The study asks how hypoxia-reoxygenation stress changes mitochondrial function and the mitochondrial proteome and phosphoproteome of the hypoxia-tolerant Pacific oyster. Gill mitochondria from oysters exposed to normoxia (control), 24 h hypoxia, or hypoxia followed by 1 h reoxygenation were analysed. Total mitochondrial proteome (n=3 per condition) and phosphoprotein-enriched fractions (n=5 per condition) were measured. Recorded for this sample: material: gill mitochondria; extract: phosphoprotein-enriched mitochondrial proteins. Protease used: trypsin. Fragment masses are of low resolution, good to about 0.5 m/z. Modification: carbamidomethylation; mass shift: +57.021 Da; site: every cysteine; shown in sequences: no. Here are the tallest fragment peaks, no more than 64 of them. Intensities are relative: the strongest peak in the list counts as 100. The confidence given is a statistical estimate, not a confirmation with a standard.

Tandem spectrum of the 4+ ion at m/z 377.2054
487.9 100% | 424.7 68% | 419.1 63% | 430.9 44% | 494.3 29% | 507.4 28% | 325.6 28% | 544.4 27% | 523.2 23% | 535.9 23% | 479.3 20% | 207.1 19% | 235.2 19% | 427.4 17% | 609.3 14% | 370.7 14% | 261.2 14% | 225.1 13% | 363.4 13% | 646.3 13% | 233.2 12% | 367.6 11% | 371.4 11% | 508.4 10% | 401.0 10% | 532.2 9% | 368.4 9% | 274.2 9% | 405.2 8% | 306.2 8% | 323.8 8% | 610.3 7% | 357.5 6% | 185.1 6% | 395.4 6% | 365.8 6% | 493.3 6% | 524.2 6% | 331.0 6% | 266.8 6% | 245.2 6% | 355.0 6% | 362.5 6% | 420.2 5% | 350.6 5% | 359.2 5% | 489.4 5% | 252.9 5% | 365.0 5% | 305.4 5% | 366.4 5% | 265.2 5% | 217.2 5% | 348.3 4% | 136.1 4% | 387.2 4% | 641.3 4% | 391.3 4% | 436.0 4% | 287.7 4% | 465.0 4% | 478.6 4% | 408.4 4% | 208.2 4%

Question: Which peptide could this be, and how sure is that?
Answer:
* AYALINISHPNHR (confidence 0.99)

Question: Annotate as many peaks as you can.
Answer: 487.9 = y8²⁺, 424.7 = y11³⁺, 419.1 = b4, 430.9 = y7²⁺, 325.6 = y8³⁺, 544.4 = y9²⁺, 523.2 = y4, 207.1 = a2, 235.2 = b2, 363.4 = y9³⁺, 646.3 = b6, 371.4 = b7-H2O²⁺, 401.0 = y10³⁺ or b4-H2O, 532.2 = b5, 306.2 = b3, 524.2 = y4+i, 420.2 = b4+i, 136.1 = immonium Y

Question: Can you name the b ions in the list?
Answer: b2, b3, b4, b5 and b6.